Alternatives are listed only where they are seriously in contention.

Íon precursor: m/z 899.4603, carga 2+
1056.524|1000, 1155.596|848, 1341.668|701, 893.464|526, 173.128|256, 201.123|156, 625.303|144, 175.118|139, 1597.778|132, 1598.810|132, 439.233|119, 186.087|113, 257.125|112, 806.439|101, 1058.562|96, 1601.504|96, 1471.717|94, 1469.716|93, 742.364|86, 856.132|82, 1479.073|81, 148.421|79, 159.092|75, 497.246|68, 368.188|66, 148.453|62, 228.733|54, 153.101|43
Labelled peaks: y1 +R at 175.118 | y8 at 806.439 | y9 +S at 893.464 | y10 +Y at 1056.524 | y11 +V at 1155.596 | y12 +W at 1341.668 | y14 +GA at 1469.716 | y16 +AG at 1597.778 | b2 +TV at 201.123 | b5-H2O at 368.188 | b6-H2O at 439.233 | b7-H2O at 625.303 | a2 at 173.128 | AGG internal at 186.087 | AGGA internal at 257.125 | imm(W) at 159.092
Top candidate: TVAGGAWVYSTTAATSVR (confidence 90%)
Theoretical neutral mass: 1796.9057 Da | Precursor mass error: +0.2 ppm | Matched intensity: 82% | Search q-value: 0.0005 | Measured neutral mass: 1796.906 Da | Residues whose order the peaks leave open: T1-V2, A3-G4, G5-A6, T11-V17

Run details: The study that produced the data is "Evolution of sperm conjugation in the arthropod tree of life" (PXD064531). Experimental condition: organism: Lepyronia quadrangularis; material: spermatostyles (pooled from several males); extract: SDS-PAGE gel slice, in-gel tryptic digest; fraction: gel slice 4. The peptides result from digestion with trypsin. Source instrument: Orbitrap Fusion Lumos.